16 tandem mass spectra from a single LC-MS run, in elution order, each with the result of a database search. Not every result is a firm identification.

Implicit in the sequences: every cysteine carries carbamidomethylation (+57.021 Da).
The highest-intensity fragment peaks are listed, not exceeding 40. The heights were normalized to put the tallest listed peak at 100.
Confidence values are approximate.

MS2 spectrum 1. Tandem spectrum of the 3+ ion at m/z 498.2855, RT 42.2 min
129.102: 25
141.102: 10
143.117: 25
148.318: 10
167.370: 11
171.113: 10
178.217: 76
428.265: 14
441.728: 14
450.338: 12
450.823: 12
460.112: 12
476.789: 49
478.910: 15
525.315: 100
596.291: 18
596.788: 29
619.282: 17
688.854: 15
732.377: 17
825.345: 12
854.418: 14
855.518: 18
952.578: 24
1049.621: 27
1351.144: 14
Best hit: AVLCPPPVK(gg)K(gg)R [35%]
Fragment matches:
143.117 → a2
171.113 → b2
428.265 → y5^2
476.789 → y6^2
525.315 → y7^2
855.518 → y5
952.578 → y6
1049.621 → y7

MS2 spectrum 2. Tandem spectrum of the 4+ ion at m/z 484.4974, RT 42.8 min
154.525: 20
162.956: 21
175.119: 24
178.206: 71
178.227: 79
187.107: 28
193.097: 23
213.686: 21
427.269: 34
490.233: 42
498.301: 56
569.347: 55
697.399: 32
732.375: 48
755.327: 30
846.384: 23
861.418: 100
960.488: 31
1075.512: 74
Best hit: K(gg)ALAAAGYDVEK(gg)NNSR [85%]
Share of listed intensity explained: 61%
Fragment matches:
175.119 → y1
427.269 → b3
490.233 → y4
498.301 → b4
569.347 → b5
697.399 → b7
732.375 → y5
861.418 → y6
960.488 → y7
1075.512 → y8

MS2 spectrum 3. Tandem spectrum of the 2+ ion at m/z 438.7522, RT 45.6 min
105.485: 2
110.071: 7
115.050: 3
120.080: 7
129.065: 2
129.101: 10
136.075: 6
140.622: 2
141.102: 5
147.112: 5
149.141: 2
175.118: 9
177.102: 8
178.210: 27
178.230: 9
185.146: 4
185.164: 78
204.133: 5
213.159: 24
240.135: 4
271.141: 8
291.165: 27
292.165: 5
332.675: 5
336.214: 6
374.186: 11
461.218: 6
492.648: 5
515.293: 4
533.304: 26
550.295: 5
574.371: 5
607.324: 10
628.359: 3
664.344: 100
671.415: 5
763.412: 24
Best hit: LVMK(gg)SGK [99%]
Share of listed intensity explained: 69%
Fragment matches:
129.101 → y1-H2O
147.112 → y1
185.164 → a2
204.133 → y2
213.159 → b2
291.165 → y3
332.675 → y5^2
374.186 → int. MK(gg)
461.218 → int. MK(gg)S
515.293 → y4-H2O
533.304 → y4
664.344 → y5
763.412 → y6

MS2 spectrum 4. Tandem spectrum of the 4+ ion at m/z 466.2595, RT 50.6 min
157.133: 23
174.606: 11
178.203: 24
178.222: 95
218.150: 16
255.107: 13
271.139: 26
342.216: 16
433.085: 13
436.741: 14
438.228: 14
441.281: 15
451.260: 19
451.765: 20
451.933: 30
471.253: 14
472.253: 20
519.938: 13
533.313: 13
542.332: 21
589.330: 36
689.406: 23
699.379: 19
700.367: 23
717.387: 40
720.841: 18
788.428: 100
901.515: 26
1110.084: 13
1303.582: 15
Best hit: VK(gg)VTFNSALAQK(gg)EAK [85%]
Share of listed intensity explained: 55%
Fragment matches:
218.150 → y2
342.216 → b2
436.741 → b7-H2O^2
441.281 → b3
451.260 → y7^2
451.765 → y7^2 M+1
472.253 → b8-H2O^2
542.332 → b4
589.330 → y4
689.406 → b5
699.379 → y5-H2O
700.367 → y5-NH3
717.387 → y5
788.428 → y6
901.515 → y7

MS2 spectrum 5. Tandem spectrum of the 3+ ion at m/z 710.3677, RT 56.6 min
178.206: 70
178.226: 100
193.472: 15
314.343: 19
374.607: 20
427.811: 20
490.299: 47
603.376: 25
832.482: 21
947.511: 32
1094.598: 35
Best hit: FTK(gg)LNESTFDTQITK(gg)K [35%]
Fragment matches:
490.299 → y3
603.376 → y4
832.482 → y6
947.511 → y7
1094.598 → y8

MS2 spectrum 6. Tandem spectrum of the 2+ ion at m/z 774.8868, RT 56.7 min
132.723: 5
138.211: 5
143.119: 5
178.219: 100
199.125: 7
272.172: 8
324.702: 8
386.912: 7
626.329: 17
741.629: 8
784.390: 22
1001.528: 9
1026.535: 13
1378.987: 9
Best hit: MLFMK(gg)GTPQEPR [90%]
Share of listed intensity explained: 27%
Fragment matches:
272.172 → y2
626.329 → y5
784.390 → y7
1026.535 → y8

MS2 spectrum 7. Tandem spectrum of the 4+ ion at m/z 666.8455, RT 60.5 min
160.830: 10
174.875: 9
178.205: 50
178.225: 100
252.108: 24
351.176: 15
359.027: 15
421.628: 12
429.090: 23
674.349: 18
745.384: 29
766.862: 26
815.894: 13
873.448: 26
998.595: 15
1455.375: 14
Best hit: NHVGK(gg)PLLKMDLNSEQAEQLER with an M+1 precursor [30%] or NHVGKPLLK(gg)MDLNSEQAEQLER with an M+1 precursor [30%]
Fragment matches for the first candidate:
252.108 → b2
351.176 → b3
674.349 → y5
745.384 → y6
873.448 → y7

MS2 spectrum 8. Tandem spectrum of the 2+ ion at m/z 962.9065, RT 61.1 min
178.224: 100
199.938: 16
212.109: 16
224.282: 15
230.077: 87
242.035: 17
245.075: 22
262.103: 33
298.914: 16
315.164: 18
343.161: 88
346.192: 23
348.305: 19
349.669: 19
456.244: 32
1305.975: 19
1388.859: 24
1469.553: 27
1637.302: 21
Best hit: DNILK(gg)YDEEGGGEEDQ [80%]
Fragment matches:
230.077 → b2
245.075 → y2-NH3
262.103 → y2
315.164 → a3
343.161 → b3
456.244 → b4
1469.553 → y12

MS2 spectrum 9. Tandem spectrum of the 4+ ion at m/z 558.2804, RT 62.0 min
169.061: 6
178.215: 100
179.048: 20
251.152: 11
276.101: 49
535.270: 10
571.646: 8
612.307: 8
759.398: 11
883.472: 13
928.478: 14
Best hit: LHDFVSKTVIK(gg)PESCVPC [45%] or LHDFVSK(gg)TVIKPESCVPC [45%]
Fragment matches for the first candidate:
179.048 → y1
251.152 → b2
276.101 → y2
612.307 → b5
928.478 → b8

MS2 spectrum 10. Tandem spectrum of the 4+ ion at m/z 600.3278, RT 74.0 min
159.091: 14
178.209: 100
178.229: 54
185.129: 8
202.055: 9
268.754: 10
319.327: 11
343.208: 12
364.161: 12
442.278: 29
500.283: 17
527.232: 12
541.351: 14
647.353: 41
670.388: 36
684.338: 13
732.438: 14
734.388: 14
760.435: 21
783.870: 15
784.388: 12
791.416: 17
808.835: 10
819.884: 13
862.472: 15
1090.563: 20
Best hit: HILSPWGAEVK(gg)AEPVEVVAPR [90%]
Share of listed intensity explained: 31%
Fragment matches:
159.091 → imm(W)
343.208 → y3
442.278 → y4
541.351 → y5
670.388 → y6
734.388 → b6
791.416 → b7
862.472 → b8
1090.563 → b10

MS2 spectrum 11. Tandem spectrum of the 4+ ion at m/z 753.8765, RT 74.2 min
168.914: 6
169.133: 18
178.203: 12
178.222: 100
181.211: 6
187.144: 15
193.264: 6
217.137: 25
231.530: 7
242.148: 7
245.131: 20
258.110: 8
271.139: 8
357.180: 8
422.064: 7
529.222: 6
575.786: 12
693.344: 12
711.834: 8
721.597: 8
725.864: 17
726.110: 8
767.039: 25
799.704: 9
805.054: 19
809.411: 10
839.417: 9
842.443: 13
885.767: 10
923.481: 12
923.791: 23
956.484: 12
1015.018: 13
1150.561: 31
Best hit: LMLK(gg)NPENHALCVLN(deam)GHNAFVSGSFK [60%] or LMLK(gg)N(deam)PENHALCVLNGHNAFVSGSFK [10%] or LMLK(gg)NPEN(deam)HALCVLNGHNAFVSGSFK [10%]
Fragment matches for the first candidate:
217.137 → a2
245.131 → b2
575.786 → y11^2
767.039 → y21^3
805.054 → y22^3
809.411 → b13-NH3^2
842.443 → y8
885.767 → y23^3
923.481 → b7-NH3
956.484 → y9
1150.561 → y11

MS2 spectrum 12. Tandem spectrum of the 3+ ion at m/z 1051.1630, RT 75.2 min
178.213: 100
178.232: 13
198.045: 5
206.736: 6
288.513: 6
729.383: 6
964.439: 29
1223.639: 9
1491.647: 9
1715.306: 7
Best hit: K(gg)MGQAVPAPTGAPPGGQPDYSAAWAEYYR with an M+1 precursor [60%]
Fragment matches:
729.383 → b6
964.439 → y17^2
1223.639 → b12
1491.647 → y12

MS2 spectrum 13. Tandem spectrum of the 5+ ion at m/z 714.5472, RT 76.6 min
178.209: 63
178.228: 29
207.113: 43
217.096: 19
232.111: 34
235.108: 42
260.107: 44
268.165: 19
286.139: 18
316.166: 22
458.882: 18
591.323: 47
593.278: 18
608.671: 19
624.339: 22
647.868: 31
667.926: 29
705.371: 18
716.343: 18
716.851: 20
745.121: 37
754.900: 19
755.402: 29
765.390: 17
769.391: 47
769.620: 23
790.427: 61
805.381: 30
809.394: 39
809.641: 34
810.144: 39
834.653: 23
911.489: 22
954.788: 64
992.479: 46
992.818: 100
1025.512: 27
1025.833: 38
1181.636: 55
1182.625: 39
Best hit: FSVCVLGDQQHCDEAK(gg)AVDIPHMDIEALKK with an M+1 precursor [90%]
Share of listed intensity explained: 50%
Fragment matches:
207.113 → a2
217.096 → b2-H2O
235.108 → b2
286.139 → int. LGD
316.166 → b3-H2O
591.323 → y10^2
593.278 → b5
647.868 → y11^2
705.371 → y12^2
754.900 → y13^2
755.402 → y13^2 M+1
790.427 → y14^2
911.489 → y15^2
954.788 → y24^3
992.479 → y25^3
992.818 → y25^3 M+1
1025.512 → y26^3
1181.636 → y10

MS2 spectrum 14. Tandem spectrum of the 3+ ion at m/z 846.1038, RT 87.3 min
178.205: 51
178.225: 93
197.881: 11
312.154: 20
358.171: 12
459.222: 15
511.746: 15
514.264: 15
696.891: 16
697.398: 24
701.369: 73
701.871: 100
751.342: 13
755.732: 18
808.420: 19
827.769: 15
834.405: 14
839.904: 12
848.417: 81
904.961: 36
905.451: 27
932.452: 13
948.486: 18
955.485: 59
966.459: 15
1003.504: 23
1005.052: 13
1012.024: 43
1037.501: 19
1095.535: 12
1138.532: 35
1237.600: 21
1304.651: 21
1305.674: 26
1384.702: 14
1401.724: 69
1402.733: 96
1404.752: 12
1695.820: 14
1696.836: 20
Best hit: N(deam)GVK(gg)ITLPVDFVTADKFDENAK [90%]
Share of listed intensity explained: 38%
Fragment matches:
312.154 → int. PVD
459.222 → int. PVDF
514.264 → b4
755.732 → y19^3
834.405 → y7-NH3
839.904 → y15-NH3^2
848.417 → y15^2
904.961 → y16^2
955.485 → y17^2
966.459 → y8
1003.504 → y18-NH3^2
1012.024 → y18^2
1037.501 → y9
1138.532 → y10
1237.600 → y11
1695.820 → y15
1696.836 → y15 M+1

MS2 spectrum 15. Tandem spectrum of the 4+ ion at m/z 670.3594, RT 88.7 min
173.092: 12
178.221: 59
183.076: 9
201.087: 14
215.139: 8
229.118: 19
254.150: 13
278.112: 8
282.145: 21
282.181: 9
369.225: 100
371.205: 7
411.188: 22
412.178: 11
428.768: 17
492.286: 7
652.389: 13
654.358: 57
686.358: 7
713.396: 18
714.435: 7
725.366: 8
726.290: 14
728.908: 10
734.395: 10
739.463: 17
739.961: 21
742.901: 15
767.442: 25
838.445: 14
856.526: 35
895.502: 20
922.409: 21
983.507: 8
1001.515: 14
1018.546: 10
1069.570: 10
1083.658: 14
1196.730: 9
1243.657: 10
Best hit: YYHDFPVYNPALLNLPKSVLAK(gg) with an M+2 precursor [50%] or YYHDFPVYNPALLNLPK(gg)SVLAK with an M+2 precursor [30%] or YYHDFPVYN(deam)PALLNLPK(gg)SVLAK with an M+1 precursor [5%]
Fragment matches for the first candidate:
282.181 → int. PAL
412.178 → b6^2
428.768 → y7^2
726.290 → b5
739.463 → y13^2
739.961 → y13^2 M+1
838.445 → y21^3
856.526 → y7
922.409 → b7
1083.658 → y9
1196.730 → y10

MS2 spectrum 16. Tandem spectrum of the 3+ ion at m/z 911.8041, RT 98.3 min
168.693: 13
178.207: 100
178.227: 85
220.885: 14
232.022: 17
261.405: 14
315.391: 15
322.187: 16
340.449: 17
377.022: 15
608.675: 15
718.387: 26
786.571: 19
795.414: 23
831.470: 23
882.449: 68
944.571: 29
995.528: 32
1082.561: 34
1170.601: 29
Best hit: KNAFASVILFGTNNSSSISGVW(diox)VFR [35%]
Fragment matches:
322.187 → y2
718.387 → b7
795.414 → y6
831.470 → b8
882.449 → y7
995.528 → y8
1082.561 → y9

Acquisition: The sample comes from Homo sapiens. Experimental condition: strain: HEK293T; material: cells; extract: K-ε-GG ubiquitin remnant peptide enrichment. Protease used: trypsin. Fragment spectra were generated by HCD and measured on Orbitrap Fusion Lumos.